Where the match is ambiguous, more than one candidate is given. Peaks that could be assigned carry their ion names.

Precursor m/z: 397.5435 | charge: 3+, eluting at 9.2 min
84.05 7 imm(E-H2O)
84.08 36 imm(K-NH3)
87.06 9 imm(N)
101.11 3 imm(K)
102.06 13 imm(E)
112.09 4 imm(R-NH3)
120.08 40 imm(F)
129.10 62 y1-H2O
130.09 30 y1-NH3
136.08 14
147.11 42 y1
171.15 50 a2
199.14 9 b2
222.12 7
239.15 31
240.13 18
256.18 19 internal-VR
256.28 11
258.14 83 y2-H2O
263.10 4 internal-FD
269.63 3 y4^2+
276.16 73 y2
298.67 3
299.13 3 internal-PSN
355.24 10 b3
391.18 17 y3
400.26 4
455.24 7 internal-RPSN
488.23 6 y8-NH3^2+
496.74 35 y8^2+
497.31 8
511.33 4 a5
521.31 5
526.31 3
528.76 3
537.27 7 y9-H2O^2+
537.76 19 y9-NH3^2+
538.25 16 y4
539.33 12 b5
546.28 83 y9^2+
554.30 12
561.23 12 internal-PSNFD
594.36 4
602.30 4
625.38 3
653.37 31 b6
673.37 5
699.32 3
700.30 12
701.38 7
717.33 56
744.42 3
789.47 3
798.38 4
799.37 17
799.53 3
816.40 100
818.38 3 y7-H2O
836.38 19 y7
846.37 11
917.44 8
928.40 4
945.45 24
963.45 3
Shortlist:
- VVRPSNFDEK 99%
PTMs: none | Chemical formula: C52H83N15O17 | Precursor mass error: -0.4 ppm | From protein: Dipeptidyl-peptidase V (SMACR_04565, A0A8S9A5Q7) | Organism: Sordaria macrospora | Specificity: one end was not made by the enzyme

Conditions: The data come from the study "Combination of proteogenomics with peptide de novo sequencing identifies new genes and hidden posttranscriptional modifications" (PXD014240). This sample is of Sordaria macrospora origin. Experimental condition: strain: R19027 (wild type); genotype: wild type; genome: PRJNA391581; material: mycelium; time: 7 days; medium: BMM liquid medium; method: trypsin digestion, pH 8. The digestion used trypsin.